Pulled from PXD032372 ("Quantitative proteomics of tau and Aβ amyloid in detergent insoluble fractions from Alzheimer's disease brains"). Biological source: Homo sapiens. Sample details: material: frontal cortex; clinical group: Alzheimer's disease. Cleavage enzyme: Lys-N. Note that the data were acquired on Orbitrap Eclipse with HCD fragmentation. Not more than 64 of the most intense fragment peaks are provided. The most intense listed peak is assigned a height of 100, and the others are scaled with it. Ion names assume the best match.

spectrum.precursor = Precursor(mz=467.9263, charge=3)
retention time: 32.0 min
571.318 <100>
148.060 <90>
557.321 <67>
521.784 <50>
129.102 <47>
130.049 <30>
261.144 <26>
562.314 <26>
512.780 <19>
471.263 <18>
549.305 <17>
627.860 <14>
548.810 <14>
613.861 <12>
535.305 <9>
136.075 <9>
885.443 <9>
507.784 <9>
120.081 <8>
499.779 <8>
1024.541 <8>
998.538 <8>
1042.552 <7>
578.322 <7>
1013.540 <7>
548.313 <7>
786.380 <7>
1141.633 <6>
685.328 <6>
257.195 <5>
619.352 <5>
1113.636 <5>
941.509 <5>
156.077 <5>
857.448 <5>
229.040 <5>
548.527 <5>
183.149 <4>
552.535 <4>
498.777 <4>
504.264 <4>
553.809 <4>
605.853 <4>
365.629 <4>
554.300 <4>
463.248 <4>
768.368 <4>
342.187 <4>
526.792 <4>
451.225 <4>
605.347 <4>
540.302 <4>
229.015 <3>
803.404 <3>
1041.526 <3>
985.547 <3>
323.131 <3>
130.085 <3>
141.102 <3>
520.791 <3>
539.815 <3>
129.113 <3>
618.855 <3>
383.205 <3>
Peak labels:
148.060 → y1
261.144 → y2
257.195 → b2
129.102 → b2²⁺
941.509 → b8
471.263 → b8²⁺
1042.552 → b9
521.784 → b9²⁺
1141.633 → b10
571.318 → b10²⁺
627.860 → b11²⁺
130.049 → y1-H2O
1024.541 → b9-H2O
512.780 → b9-H2O²⁺
562.314 → b10-H2O²⁺
618.855 → b11-H2O²⁺
619.352 → b11-NH3²⁺
1113.636 → a10
129.113 → imm R
Putative peptide: KKANDRLDTVLE
Confidence: 90%
Modifications: none
Monoisotopic mass: 1400.7623 Da
Precursor mass error: -3.8 ppm
Backbone bonds with an ion: 5 of 11
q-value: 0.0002
Source protein: Microtubule-associated protein 2 (MAP2, P11137)
Location: 954-965
Organism: Homo sapiens